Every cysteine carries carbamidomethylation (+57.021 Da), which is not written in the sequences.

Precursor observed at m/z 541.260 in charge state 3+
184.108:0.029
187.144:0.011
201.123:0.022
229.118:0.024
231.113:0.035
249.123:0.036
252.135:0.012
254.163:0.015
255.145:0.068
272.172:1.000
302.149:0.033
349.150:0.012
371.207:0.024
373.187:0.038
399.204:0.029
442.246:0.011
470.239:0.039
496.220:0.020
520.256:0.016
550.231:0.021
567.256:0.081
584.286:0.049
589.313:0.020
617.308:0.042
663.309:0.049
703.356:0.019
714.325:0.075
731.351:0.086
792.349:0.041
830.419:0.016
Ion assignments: 272.17 is y2 +PR, 663.31 is y5 +FED, 792.35 is y6 +E, 584.29 is b6, 731.35 is b7 +F, 830.42 is b8 +V, 254.16 is y2-H2O, 255.15 is y2-NH3, 349.15 is b4-NH3, 496.22 is b5-NH3, 567.26 is b6-NH3, 714.33 is b7-NH3, 184.11 is a2, 703.36 is a7, 201.12 is internal VE-CO, 229.12 is internal VE, 252.14 is internal PPG, 302.15 is internal PGF, 373.19 is internal PGFA, 399.20 is internal PPGF, 470.24 is internal PPGFA, 520.26 is internal PGFAF, 617.31 is internal PPGFAF
Peptide candidates:
1. NPPGFAFVEFEDPR - 90%
Elemental formula: C76H104N18O22; Calculated monoisotopic mass: 1620.7573 Da; Explained intensity: 92%; Bond coverage: 5 of 13

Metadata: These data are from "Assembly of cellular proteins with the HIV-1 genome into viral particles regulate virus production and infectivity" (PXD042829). Species: Homo sapiens. Protein cleavage by trypsin. Data acquired on Q Exactive. These are deconvoluted peaks, so an ion of higher charge, the precursor included, can appear at its 1+ m/z.